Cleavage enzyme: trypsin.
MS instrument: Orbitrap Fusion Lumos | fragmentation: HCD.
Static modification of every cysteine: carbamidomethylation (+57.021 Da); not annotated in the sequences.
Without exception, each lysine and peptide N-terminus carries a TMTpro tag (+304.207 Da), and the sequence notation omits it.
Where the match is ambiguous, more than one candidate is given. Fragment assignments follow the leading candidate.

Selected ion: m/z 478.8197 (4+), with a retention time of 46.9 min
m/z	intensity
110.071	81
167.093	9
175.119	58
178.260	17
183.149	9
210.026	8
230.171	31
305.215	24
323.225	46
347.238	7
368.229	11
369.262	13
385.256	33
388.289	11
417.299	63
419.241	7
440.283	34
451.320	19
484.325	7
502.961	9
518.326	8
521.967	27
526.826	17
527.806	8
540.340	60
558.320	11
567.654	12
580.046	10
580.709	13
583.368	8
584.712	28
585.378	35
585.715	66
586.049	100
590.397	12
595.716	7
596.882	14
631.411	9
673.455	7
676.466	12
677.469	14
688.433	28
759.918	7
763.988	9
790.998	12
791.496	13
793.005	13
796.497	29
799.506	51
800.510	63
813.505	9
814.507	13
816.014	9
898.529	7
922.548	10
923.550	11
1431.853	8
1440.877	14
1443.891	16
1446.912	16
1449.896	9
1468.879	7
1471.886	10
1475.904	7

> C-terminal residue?
Arginine, written R.

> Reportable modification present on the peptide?
No, none.

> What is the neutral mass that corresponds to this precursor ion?
It is 1911.250 Da, since (m/z − 1.00728) × 4 gives that value.

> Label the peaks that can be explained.
417.299 [y_4^2]; 540.340 [b_4^2]; 175.119 [y_1]; 305.215 [whole tag]; 596.882 [b_5^2]; 369.262 [b_1^2]; 590.397 [y_2-NH3]

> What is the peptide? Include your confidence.
#1 KLNDLIKR, 0.95

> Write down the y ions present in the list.
y1 and y4.